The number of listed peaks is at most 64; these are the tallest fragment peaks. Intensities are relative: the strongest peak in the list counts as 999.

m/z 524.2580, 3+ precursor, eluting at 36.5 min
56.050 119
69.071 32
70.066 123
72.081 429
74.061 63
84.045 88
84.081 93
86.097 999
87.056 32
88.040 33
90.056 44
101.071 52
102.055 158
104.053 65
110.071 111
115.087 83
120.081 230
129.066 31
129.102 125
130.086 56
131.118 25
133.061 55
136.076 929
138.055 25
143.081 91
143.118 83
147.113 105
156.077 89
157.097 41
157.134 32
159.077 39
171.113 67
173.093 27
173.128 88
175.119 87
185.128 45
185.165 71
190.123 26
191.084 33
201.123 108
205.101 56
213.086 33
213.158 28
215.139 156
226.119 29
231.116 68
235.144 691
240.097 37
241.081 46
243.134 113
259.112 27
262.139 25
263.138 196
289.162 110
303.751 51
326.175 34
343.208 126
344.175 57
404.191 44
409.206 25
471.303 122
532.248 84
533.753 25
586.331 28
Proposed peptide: YVIETMTM(+15.99)DKPAR
Chance of being right: 50%
Lower-ranked matches: YVIETM(+15.99)TMDKPAR [50%]
Same sequence; the site is what is uncertain.
Measured neutral mass: 1569.752 Da
Marked peaks under the best match: 86.097 imm(L/I) | 136.076 imm(Y) | 235.144 a2 | 72.081 imm(V) | 263.138 b2 | 102.055 imm(E) | 215.139 IE-CO internal | 343.208 y3 | 70.066 imm(P) | 471.303 y4 | 243.134 IE internal | 84.081 imm(K-NH3) | 84.045 imm(E-H2O) | 175.119 y1 | 185.165 VI-CO internal | 104.053 imm(M) | 74.061 imm(T) | 88.040 imm(D) | 213.158 VI internal | 586.331 y5 | 533.753 y9^2+

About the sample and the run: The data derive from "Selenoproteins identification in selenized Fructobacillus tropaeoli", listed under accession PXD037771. The material is from Fructobacillus tropaeoli. Experimental condition: strain: CRL 2034; material: cell-free extract; medium: MRSf; time: 24 h growth; extract: size-exclusion chromatography selenium peak fraction, trypsin digest. The proteins had been digested by trypsin. Fragmentation: HCD; instrument: Q Exactive HF.